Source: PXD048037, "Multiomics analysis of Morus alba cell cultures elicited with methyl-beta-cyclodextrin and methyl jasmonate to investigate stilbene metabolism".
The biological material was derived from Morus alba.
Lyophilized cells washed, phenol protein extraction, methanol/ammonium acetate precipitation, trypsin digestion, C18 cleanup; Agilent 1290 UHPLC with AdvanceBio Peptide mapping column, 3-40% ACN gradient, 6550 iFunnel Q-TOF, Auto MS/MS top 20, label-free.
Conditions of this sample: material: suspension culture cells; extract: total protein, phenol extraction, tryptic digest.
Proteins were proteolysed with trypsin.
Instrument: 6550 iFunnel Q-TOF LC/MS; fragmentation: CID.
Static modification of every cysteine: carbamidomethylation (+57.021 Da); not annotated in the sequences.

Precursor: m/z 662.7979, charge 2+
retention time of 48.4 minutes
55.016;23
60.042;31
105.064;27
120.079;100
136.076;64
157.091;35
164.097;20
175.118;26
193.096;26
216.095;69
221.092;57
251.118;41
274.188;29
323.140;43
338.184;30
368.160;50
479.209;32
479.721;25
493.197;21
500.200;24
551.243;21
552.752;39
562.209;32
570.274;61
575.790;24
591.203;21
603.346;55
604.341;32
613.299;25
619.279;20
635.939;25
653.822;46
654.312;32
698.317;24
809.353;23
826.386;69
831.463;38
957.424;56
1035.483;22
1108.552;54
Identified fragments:
y1 +R: 175.118
y4 +TM[Oxidation]F: 570.274
y5 +Q: 698.317
y6 +Q: 826.386
y7 +M: 957.424
y7++: 479.209
y8++ +F: 552.752
b2 +GY: 221.092
b3 +F: 368.160
y6-NH3: 809.353
a2: 193.096
immonium F: 120.079
immonium Y: 136.076
Top hit: GYFMQQTM[Oxidation]FR 99%
Precursor mass error: +5.5 ppm
Explained intensity: 42%
Backbone bonds with an ion: 6 of 9
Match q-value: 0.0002
Source protein: Lactoylglutathione lyase (L484_020618, W9SXH6)
Position in protein: 76-85